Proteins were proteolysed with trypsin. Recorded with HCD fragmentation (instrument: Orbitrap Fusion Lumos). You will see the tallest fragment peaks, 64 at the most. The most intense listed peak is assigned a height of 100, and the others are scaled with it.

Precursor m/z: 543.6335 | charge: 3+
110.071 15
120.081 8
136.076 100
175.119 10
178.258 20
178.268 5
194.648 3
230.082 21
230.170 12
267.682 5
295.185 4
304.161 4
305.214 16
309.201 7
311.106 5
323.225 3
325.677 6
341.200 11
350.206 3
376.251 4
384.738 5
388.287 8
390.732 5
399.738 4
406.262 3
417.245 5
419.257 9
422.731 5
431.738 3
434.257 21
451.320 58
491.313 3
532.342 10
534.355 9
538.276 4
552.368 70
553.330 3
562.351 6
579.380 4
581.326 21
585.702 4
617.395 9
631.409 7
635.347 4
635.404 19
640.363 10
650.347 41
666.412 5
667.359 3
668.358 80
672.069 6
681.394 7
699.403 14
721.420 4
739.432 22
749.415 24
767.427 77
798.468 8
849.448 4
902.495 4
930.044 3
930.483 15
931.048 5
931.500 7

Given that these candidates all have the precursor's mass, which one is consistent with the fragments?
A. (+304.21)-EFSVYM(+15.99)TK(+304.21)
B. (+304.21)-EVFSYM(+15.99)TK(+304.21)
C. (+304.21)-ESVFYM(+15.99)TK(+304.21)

The peptide is (+304.21)-EFSVYM(+15.99)TK(+304.21) (A).

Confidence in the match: 99%
Labelled peaks:
ion	m/z
y1+	451.32
y2+	552.37
y3+	699.40
y3++	350.21
y4++	431.74
b1+	434.26
b2+	581.33
b3+	668.36
b4+	767.43
b5+	930.48
y2-H2O+	534.36
y2-H2O++	267.68
y3-CH4SO+	635.40
y3-H2O+	681.39
y3-H2O++	341.20
y4-CH4SO+	798.47
y4-CH4SO++	399.74
y4-H2O++	422.73
b3-H2O+	650.35
b4-H2O+	749.42
a1+	406.26
a2+	553.33
a3+	640.36
a4+	739.43
a5+	902.50
YM(+15.99) internal	311.11
imm F	120.08
imm Y	136.08
whole tag	305.21